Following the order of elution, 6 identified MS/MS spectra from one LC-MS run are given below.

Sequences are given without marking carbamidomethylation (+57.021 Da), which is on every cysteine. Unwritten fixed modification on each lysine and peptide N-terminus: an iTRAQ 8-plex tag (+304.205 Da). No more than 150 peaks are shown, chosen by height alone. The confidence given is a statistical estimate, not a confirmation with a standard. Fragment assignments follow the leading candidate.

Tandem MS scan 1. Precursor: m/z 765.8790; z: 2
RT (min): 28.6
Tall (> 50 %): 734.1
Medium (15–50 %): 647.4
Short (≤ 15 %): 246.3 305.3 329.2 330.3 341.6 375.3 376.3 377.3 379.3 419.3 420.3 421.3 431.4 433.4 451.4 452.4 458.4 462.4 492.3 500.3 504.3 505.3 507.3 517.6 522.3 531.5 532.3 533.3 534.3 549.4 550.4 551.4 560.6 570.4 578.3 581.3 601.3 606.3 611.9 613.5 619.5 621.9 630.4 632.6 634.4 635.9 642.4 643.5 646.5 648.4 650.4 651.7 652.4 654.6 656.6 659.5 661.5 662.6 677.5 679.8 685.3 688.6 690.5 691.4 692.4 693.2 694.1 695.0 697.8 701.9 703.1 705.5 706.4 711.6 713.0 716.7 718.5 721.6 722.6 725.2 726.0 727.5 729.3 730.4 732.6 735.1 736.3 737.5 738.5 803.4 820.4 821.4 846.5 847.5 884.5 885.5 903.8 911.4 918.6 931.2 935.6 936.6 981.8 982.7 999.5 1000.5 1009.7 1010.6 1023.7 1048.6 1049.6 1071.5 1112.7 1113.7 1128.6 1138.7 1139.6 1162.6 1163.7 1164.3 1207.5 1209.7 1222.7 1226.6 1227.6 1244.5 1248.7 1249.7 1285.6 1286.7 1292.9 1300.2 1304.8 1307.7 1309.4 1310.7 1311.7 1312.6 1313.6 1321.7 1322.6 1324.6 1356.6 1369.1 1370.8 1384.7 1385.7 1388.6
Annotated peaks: 685.3 [y5]; 884.5 [y7]; 999.5 [y8]; 419.3 [b1]; 532.3 [b2]; 647.4 [b3]; 846.5 [b5]; 1138.7 [b7]; 648.4 [b3 M+1]; 847.5 [b5 M+1]; 885.5 [y7 M+1]; 1000.5 [y8 M+1]; 1139.6 [b7 M+1]
Candidate: NLDAQYEM(ox)AR
Confidence in the match: confident
Other candidates: none
Calculated monoisotopic mass: 1529.7451 Da
Precursor mass error: -1.1 ppm
Explained intensity: 17%
Order taken from the database: A4-Q5, Y6-E7, M8-R10

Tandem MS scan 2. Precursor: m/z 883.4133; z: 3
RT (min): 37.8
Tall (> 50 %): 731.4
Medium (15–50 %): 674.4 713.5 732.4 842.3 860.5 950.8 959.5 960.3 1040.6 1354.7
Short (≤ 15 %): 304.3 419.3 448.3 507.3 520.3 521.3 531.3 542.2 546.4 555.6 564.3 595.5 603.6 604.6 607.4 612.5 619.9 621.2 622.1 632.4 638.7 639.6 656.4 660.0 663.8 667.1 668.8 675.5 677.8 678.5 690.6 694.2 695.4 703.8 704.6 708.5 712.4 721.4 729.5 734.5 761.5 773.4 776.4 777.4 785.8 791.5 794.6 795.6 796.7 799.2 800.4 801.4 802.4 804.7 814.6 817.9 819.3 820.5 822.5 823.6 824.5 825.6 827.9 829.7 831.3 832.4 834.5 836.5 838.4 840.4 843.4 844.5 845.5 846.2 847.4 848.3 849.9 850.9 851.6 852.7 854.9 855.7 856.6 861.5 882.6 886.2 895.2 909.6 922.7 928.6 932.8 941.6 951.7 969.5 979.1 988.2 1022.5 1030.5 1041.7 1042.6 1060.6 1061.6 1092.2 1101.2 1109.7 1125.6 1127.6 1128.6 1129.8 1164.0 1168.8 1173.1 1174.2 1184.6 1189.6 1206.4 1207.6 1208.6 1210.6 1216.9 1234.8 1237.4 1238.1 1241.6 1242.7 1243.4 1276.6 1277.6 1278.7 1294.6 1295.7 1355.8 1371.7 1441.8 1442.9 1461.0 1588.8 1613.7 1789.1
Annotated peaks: 448.3 [y4]; 674.4 [y6]; 731.4 [y7]; 860.5 [y8]; 959.5 [y9]; 1060.6 [y10]; 1294.6 [y12]; 840.4 [y17^2+]; 419.3 [b1]; 520.3 [b2]; 607.4 [b3]; 969.5 [b7]; 1040.6 [b8]; 1127.6 [b9]; 1184.6 [b10]; 1241.6 [b11]; 1354.7 [b12]; 1441.8 [b13]; 1588.8 [b14]; 988.2 [b18^2+]; 656.4 [y6-H2O]; 713.5 [y7-H2O]; 1189.6 [y11-H2O]; 1022.5 [b8-H2O]; 886.2 [b16-H2O^2+]; 950.8 [b17-H2O^2+]; 521.3 [b2 M+1]; 675.5 [y6 M+1]; 732.4 [y7 M+1]; 861.5 [y8 M+1]; 1041.7 [b8 M+1]; 1061.6 [y10 M+1]; 1128.6 [b9 M+1]; 1242.7 [b11 M+1]; 1295.7 [y12 M+1]; 1355.8 [b12 M+1]; 1442.9 [b13 M+1]
Candidate: NTSTSSSASGGLSM(ox)TVEGPEGSER
Confidence in the match: confident
Other candidates: none
Calculated monoisotopic mass: 2647.2186 Da
Precursor mass error: -0.2 ppm
Explained intensity: 50%
Source protein: Estrogen-induced osteoclastogenesis regulator 1 (Eeig1, M0RAC2)
Order taken from the database: T4-S7, P19-E20, G21-R24

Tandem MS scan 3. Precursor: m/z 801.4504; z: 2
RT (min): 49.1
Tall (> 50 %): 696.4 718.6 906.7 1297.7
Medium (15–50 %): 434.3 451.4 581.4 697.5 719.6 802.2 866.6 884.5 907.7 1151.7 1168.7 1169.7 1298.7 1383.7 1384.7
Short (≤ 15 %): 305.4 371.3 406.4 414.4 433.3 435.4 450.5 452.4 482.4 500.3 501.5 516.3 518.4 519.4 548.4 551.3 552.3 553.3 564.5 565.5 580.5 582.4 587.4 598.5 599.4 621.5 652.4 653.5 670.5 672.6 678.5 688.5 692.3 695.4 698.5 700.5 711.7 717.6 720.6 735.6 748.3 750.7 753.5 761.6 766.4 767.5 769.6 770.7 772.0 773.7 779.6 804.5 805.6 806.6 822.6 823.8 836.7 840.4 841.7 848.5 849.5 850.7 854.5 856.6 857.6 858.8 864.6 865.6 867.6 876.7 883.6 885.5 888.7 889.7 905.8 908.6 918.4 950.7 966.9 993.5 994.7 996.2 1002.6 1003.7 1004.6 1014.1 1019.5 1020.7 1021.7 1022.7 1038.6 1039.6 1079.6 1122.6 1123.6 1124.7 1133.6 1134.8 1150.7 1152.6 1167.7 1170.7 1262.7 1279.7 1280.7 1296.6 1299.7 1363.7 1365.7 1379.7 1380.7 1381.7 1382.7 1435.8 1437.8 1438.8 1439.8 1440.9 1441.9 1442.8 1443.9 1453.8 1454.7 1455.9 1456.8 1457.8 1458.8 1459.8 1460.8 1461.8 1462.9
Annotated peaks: 451.4 [y1]; 564.5 [y2]; 621.5 [y3]; 718.6 [y4]; 805.6 [y5]; 906.7 [y6]; 1021.7 [y7]; 1168.7 [y8]; 434.3 [b1]; 581.4 [b2]; 696.4 [b3]; 884.5 [b5]; 1038.6 [b7]; 1151.7 [b8]; 433.3 [y1-H2O]; 700.5 [y4-H2O]; 888.7 [y6-H2O]; 1003.7 [y7-H2O]; 1150.7 [y8-H2O]; 678.5 [b3-H2O]; 866.6 [b5-H2O]; 1133.6 [b8-H2O]; 406.4 [a1]; 553.3 [a2]; 1123.6 [a8]; 435.4 [b1 M+1]; 452.4 [y1 M+1]; 565.5 [y2 M+1]; 582.4 [b2 M+1]; 697.5 [b3 M+1]; 719.6 [y4 M+1]; 806.6 [y5 M+1]; 867.6 [b5-H2O M+1]; 885.5 [b5 M+1]; 889.7 [y6-H2O M+1]; 907.7 [y6 M+1]; 1022.7 [y7 M+1]; 1039.6 [b7 M+1]; 1134.8 [b8-H2O M+1]; 1152.6 [b8 M+1]; 1169.7 [y8 M+1]
Candidate: EFDTSPGLK
Confidence in the match: confident
Other candidates: none
Calculated monoisotopic mass: 1600.8922 Da
Precursor mass error: -3.7 ppm
Explained intensity: 56%
Order taken from the database: none

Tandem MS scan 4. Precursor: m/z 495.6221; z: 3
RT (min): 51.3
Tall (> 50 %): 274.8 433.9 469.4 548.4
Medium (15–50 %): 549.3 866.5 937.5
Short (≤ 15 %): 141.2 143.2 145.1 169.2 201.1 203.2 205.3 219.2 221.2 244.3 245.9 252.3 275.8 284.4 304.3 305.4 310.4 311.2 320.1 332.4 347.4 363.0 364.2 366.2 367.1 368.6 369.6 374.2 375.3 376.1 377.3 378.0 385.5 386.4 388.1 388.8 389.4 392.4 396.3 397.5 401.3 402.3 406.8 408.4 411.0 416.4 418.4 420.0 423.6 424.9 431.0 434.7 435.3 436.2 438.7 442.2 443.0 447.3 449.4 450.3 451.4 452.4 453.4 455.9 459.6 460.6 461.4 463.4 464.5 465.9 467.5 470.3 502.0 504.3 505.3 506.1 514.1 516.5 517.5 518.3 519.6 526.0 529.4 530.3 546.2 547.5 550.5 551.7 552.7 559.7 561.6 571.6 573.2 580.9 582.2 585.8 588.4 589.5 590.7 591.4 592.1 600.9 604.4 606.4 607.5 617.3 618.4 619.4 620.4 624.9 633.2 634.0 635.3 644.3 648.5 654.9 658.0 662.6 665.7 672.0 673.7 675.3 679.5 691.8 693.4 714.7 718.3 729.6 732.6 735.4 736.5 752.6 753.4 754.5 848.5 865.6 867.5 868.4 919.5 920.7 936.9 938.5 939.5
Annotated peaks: 451.4 [y1]; 548.4 [y2]; 274.8 [y2^2+]; 619.4 [y3]; 310.4 [y3^2+]; 753.4 [b4]; 866.5 [b5]; 433.9 [b5^2+]; 937.5 [b6]; 469.4 [b6^2+]; 424.9 [b5-H2O^2+]; 452.4 [y1 M+1]; 549.3 [y2 M+1]; 620.4 [y3 M+1]; 754.5 [b4 M+1]; 867.5 [b5 M+1]; 938.5 [b6 M+1]
Candidate: EGDFLAPK
Confidence in the match: confident
Other candidates: none
Calculated monoisotopic mass: 1483.8496 Da
Precursor mass error: -3.5 ppm
Explained intensity: 90%
Order taken from the database: E1-F4

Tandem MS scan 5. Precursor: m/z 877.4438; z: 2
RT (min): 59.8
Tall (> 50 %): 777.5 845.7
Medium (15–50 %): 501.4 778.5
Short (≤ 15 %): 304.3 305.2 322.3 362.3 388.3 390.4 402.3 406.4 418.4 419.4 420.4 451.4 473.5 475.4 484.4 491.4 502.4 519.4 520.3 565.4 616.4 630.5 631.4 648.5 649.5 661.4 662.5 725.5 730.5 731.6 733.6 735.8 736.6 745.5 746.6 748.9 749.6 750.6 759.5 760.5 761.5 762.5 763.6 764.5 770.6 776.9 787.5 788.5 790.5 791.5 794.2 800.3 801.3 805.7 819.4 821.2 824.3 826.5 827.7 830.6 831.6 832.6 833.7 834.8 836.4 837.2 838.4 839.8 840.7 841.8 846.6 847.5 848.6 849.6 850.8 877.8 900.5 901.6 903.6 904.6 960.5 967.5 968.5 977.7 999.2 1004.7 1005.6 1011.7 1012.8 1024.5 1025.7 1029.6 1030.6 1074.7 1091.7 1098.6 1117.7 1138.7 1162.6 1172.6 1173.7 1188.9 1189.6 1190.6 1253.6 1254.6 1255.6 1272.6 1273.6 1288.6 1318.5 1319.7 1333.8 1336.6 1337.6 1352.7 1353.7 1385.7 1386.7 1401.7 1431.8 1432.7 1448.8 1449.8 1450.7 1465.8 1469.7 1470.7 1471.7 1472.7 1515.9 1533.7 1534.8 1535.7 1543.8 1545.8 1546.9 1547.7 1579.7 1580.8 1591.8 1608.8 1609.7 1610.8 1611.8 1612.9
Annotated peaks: 501.4 [y4]; 787.5 [y7]; 900.5 [y8]; 1029.6 [y9]; 1189.6 [y10]; 1336.6 [y11]; 418.4 [b1]; 967.5 [b5]; 1253.6 [b8]; 836.4 [b4-H2O]; 1448.8 [b10-NH3]; 419.4 [b1 M+1]; 502.4 [y4 M+1]; 788.5 [y7 M+1]; 901.6 [y8 M+1]; 968.5 [b5 M+1]; 1030.6 [y9 M+1]; 1190.6 [y10 M+1]; 1254.6 [b8 M+1]; 1337.6 [y11 M+1]
Candidate: LM(ox)CELGNDVINR
Confidence in the match: fairly confident
Other candidates: none
Calculated monoisotopic mass: 1752.8805 Da
Precursor mass error: -4.3 ppm
Explained intensity: 16%
Source protein: Arf-GAP with coiled-coil, ANK repeat and PH domain-containing protein 2 (Acap2, Q5FVC7)
Order taken from the database: G6-D8, V9-R12

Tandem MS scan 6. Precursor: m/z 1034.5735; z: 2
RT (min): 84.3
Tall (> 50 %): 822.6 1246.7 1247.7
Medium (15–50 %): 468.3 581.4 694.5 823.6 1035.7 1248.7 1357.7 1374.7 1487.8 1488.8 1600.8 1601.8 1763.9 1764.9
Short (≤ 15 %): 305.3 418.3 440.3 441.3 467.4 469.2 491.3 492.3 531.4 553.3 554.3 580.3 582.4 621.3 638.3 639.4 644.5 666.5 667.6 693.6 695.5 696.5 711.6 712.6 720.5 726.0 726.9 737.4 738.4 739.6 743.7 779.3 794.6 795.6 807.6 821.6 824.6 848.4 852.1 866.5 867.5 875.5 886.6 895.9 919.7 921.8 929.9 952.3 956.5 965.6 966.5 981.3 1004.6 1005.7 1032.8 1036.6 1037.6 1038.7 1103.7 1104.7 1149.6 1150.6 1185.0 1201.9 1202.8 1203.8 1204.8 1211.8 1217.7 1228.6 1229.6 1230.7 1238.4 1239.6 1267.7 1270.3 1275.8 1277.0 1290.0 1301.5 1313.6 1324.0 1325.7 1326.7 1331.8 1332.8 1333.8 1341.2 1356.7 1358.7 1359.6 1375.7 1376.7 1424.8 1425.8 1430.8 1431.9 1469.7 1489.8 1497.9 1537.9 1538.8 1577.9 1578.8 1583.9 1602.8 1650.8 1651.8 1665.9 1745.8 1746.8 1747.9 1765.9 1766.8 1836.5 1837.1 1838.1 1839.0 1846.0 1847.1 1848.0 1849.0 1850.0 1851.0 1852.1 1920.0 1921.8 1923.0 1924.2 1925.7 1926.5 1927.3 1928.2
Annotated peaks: 638.3 [y6]; 737.4 [y7]; 866.5 [y8]; 965.6 [y9]; 1149.6 [y11]; 1246.7 [y12]; 1374.7 [y13]; 1487.8 [y14]; 1600.8 [y15]; 468.3 [b1]; 581.4 [b2]; 694.5 [b3]; 822.6 [b4]; 1103.7 [b7]; 1202.8 [b8]; 1331.8 [b9]; 1430.8 [b10]; 1837.1 [b14]; 1228.6 [y12-H2O]; 1356.7 [y13-H2O]; 1357.7 [y13-NH3]; 440.3 [a1]; 553.3 [a2]; 666.5 [a3]; 794.6 [a4]; 469.2 [b1 M+1]; 582.4 [b2 M+1]; 639.4 [y6 M+1]; 695.5 [b3 M+1]; 738.4 [y7 M+1]; 823.6 [b4 M+1]; 867.5 [y8 M+1]; 966.5 [y9 M+1]; 1104.7 [b7 M+1]; 1150.6 [y11 M+1]; 1203.8 [b8 M+1]; 1247.7 [y12 M+1]; 1332.8 [b9 M+1]; 1358.7 [y13-NH3 M+1]; 1375.7 [y13 M+1]; 1431.9 [b10 M+1]; 1488.8 [y14 M+1]; 1601.8 [y15 M+1]; 1838.1 [b14 M+1]
Candidate: YLLQPIAVEVFSGDGR
Confidence in the match: confident
Other candidates: none
Calculated monoisotopic mass: 2067.1307 Da
Precursor mass error: +0.8 ppm
Explained intensity: 68%
Order taken from the database: I6-A7, F11-D14, G15-R16

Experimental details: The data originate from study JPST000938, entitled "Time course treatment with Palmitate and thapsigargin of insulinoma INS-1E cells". Sample from Rattus rattus. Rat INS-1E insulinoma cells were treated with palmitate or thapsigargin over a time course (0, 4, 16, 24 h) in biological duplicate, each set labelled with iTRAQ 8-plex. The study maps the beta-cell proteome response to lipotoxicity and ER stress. Recorded for this sample: material: INS-1E insulinoma cells; strain: INS-1E. Digestion: trypsin. Precursors were fragmented using CID; instrument: LTQ Orbitrap Velos. Expect fragment mass errors of up to 0.5 m/z.